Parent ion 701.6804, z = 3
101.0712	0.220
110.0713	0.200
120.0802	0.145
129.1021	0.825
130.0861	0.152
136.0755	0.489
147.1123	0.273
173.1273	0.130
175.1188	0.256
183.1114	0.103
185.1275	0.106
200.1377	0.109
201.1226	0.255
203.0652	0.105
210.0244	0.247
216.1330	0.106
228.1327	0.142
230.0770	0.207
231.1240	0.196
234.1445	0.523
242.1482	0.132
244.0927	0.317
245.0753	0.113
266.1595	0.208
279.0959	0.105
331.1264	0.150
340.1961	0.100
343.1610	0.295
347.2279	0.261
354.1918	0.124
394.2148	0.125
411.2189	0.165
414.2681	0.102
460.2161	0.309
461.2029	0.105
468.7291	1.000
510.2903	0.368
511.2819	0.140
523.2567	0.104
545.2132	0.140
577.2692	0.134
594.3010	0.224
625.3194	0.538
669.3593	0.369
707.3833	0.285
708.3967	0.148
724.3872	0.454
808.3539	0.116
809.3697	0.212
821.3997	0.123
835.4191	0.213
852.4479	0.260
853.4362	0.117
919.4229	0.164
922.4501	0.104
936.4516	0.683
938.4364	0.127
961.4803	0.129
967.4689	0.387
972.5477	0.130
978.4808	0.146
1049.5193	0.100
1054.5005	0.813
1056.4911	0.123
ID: KHQEALNDLSDQVDYLSK
ID confidence: 99%
PTMs: none | Formula: C90H143N25O33 | Monoisotopic mass: 2102.0280 Da | Precursor mass error: -4.1 ppm | Share of listed intensity explained: 77% | Cleavages seen: 16 of 17 | Order taken from the database: K1-H2
Peak labels: 468.73 b8++, 129.10 y1-H2O, 1054.50 y9, 936.45 b8, 625.32 y5, 234.14 y2, 136.08 imm(Y), 724.39 y6, 967.47 y8, 510.29 y4, 244.09 internal DQ, 460.22 b8-NH3++, 343.16 internal LND, 707.38 b6, 147.11 y1, 347.23 y3, 852.45 y7, 201.12 internal LS, 594.30 b5, 101.07 imm(Q), 835.42 y7-NH3, 266.16 b2, 230.08 internal ND, 110.07 imm(H), 411.22 b7++, 919.42 b8-NH3, 130.09 y1-NH3, 331.13 internal SDQ, 228.13 internal LN, 577.27 b5-NH3, 173.13 internal LS-CO, 394.21 b3, 354.19 b6++, 200.14 internal LN-CO, 185.13 internal AL, 216.13 y2-H2O, 203.07 internal SD, 279.10 internal DY, 523.26 b4, 183.11 internal LS-H2O, 1049.52 b9

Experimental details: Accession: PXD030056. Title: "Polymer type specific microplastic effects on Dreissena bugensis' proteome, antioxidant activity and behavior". The biological material was derived from Dreissena rostriformis bugensis. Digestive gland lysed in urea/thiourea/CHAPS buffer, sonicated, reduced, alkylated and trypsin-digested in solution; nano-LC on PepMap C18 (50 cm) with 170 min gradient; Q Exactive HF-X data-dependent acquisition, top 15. The protease used was trypsin. Note that the instrument was Q Exactive HF-X.